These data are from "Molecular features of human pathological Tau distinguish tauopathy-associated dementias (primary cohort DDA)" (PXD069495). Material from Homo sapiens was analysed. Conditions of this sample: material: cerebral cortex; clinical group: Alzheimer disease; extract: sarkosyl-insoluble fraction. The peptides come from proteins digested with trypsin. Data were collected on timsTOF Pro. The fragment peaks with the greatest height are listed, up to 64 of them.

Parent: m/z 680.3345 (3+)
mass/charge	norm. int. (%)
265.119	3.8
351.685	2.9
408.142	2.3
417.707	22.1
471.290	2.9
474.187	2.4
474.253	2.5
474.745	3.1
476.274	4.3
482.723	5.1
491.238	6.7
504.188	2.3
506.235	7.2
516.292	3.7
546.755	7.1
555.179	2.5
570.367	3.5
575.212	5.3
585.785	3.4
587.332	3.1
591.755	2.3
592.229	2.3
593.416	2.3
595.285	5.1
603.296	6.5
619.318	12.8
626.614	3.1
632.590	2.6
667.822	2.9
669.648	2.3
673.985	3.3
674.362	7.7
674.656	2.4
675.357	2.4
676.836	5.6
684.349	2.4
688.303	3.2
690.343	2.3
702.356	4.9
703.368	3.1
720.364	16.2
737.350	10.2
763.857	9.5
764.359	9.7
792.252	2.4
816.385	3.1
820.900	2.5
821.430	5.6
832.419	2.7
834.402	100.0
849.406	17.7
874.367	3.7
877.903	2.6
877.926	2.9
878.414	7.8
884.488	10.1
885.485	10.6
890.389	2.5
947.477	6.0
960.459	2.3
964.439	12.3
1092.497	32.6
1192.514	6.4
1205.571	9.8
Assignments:
476.274 y4
737.350 y6
834.402 y7
417.707 y7²⁺
947.477 y8
474.253 y8²⁺
506.235 b4
619.318 b5
720.364 b6
849.406 b7
964.439 b8
482.723 b8²⁺
1092.497 b9
546.755 b9²⁺
1205.571 b10
603.296 b10²⁺
890.389 b15²⁺
816.385 y7-H2O
702.356 b6-H2O
351.685 b6-H2O²⁺
674.656 prec-NH3³⁺
575.212 internal PSC[Propionamide]ES
ID: RYADLTEDQLPSC[Propionamide]ESLK (confidence 99%)
Mods: propionamide on C13
Chemical formula: C86H139N23O32S
Calculated monoisotopic mass: 2037.9677 Da
Precursor error: +6.8 ppm
Organism: Homo sapiens
Stretches of unproven order: R1-D4, S12-C13, E14-S15, L16-K17